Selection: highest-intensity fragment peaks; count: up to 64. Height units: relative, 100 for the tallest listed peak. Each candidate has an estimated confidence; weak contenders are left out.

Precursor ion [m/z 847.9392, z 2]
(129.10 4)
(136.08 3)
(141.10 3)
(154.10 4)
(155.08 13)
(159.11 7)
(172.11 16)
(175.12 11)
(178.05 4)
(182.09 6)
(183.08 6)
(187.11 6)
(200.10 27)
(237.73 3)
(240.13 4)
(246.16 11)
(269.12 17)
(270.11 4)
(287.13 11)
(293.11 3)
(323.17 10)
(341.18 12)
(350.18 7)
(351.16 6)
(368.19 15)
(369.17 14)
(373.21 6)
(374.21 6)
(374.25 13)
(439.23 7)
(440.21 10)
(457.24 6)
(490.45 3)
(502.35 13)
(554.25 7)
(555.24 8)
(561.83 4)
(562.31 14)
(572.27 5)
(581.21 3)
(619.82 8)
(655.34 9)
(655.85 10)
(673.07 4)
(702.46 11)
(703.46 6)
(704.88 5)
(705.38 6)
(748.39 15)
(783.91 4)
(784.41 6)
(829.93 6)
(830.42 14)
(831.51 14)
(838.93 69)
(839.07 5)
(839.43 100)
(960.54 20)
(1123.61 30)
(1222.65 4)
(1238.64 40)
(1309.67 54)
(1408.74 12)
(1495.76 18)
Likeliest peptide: QASVADYEETVKKAR
Match probability: 99%
PTMs: none
Elemental formula: C72H119N21O26
Monoisotopic mass: 1693.8635 Da
Species: Homo sapiens
Observed mass: 1693.864 Da
Order taken from the database: T10-V11
Fragment ions: parent-NH3(2+) 839.43, parent-H2O(2+) 838.93, y(11) 1309.67, y(10) 1238.64, y(9) 1123.61, b(2) 200.10, y(8) 960.54, y(13) 1495.76, b(3)-H2O 269.12, a(2) 172.11, b(4)-H2O 368.19, y(13)(2+) 748.39, y(7) 831.51, b(4)-NH3 369.17, y(9)(2+) 562.31, y(3) 374.25, y(4) 502.35, y(12) 1408.74, y(1) 175.12, y(6) 702.46, b(3) 287.13, y(2) 246.16, y(11)(2+) isotope 655.85, b(5)-NH3 440.21, y(11)(2+) 655.34, y(10)(2+) 619.82, b(6)-NH3 555.24, int SV-CO 159.11, b(5)-H2O 439.23, b(6)-H2O 554.25, y(12)(2+) isotope 705.38, b(5) 457.24, int SV 187.11, b(2)-NH3 183.08, y(14)(2+) isotope 784.41, b(2)-H2O 182.09, b(6) 572.27, y(12)(2+) 704.88, y(14)(2+) 783.91, b(3)-NH3 270.11, int YE 293.11, immonium Y 136.08

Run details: The study's record names Homo sapiens and Mus musculus. The sample was digested using trypsin. For these measurements the instrument was Q Exactive.